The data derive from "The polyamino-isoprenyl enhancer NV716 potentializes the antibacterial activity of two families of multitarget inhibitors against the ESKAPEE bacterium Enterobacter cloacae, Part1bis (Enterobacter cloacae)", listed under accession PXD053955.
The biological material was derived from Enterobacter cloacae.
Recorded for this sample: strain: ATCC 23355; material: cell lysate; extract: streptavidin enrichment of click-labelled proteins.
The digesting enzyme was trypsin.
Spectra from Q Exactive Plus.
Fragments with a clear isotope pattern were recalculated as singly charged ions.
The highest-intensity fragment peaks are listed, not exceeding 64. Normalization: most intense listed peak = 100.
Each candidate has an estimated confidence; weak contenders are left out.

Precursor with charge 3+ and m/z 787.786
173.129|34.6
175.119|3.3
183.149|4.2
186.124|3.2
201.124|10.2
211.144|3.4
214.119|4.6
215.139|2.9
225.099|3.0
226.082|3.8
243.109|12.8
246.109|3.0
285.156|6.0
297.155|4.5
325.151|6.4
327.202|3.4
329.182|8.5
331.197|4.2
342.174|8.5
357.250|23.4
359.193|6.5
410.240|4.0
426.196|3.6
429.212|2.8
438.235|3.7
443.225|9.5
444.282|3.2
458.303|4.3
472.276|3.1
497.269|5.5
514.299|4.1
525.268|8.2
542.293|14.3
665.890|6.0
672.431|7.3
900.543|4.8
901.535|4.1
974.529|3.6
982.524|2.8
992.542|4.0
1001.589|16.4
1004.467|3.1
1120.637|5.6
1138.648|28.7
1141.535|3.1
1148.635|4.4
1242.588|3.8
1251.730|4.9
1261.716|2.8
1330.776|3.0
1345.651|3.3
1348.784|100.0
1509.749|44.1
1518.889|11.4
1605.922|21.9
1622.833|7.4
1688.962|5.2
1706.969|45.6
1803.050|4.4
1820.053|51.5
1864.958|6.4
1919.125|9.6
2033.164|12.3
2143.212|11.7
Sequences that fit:
  SIQNVITSGLPLHTLDLTTPLK [0.99]
Formula: C106H181N27O33; Calculated monoisotopic mass: 2360.3315 Da; Share of listed intensity explained: 76%; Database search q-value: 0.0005; Precursor neutral mass: 2360.336 Da; Residues whose order the peaks leave open: S1-I2, G9-L10, L15-D16, L17-T19, P20-K22
Ions assigned: 173.129 -> a2, 183.149 -> internal-LP-CO, 186.124 -> internal-NV-CO, 201.124 -> b2, 211.144 -> internal-LP, 214.119 -> internal-NV, 215.139 -> internal-IT, 243.109 -> internal-QN, 246.109 -> internal-TSG, 327.202 -> internal-NVI, 329.182 -> b3, 357.250 -> y3, 359.193 -> internal-ITSG, 426.196 -> b4-NH3, 443.225 -> b4, 514.299 -> a5, 525.268 -> b5-NH3, 542.293 -> b5, 665.890 -> y12-H2O^2+, 672.431 -> y6, 900.543 -> y8, 1001.589 -> y9, 1120.637 -> y10-H2O, 1138.648 -> y10, 1251.730 -> y11, 1330.776 -> y12-H2O, 1348.784 -> y12, 1518.889 -> y14, 1605.922 -> y15, 1688.962 -> y16-H2O, 1706.969 -> y16, 1820.053 -> y17, 1919.125 -> y18, 2033.164 -> y19, 2143.212 -> y20-H2O